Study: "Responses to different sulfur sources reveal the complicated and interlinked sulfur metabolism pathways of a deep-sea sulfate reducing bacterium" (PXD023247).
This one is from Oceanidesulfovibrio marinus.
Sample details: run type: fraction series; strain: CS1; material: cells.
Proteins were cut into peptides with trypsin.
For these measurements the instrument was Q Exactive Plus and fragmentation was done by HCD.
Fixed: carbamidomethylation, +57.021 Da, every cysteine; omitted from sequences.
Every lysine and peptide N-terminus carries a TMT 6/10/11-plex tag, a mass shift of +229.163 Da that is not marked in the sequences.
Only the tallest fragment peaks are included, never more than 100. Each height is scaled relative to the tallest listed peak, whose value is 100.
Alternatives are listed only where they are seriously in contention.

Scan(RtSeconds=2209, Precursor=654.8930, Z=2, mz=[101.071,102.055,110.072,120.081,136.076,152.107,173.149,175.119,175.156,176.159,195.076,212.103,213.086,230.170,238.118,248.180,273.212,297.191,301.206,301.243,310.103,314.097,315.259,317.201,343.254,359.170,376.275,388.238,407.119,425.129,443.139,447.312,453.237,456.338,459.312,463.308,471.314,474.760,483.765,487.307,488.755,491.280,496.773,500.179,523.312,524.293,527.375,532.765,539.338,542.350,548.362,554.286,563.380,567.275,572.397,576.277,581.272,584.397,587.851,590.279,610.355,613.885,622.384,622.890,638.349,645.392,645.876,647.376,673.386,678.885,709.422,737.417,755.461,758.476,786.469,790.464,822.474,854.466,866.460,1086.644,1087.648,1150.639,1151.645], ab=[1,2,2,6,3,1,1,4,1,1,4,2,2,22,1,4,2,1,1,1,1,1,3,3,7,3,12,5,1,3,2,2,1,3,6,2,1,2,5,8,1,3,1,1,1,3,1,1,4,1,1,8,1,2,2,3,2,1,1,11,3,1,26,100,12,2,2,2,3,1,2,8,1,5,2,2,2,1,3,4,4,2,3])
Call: SAVWLM[+15.9949]K
Match probability: 0.90
Mods: oxidation on M6; Bond coverage: 6 of 6; Neutral mass: 1307.771 Da; Order not shown by the fragments: none
Annotation:
- 230.17: intact tag
- 317.20: b1+
- 376.28: y1+
- 388.24: b2+
- 459.31: a3+
- 487.31: b3+
- 523.31: y2+
- 572.40: y3-CH4SO+
- 622.89: parent-CH4SO++
- 645.39: a4+
- 673.39: b4+
- 758.48: a5+
- 786.47: b5+
- 822.47: y4+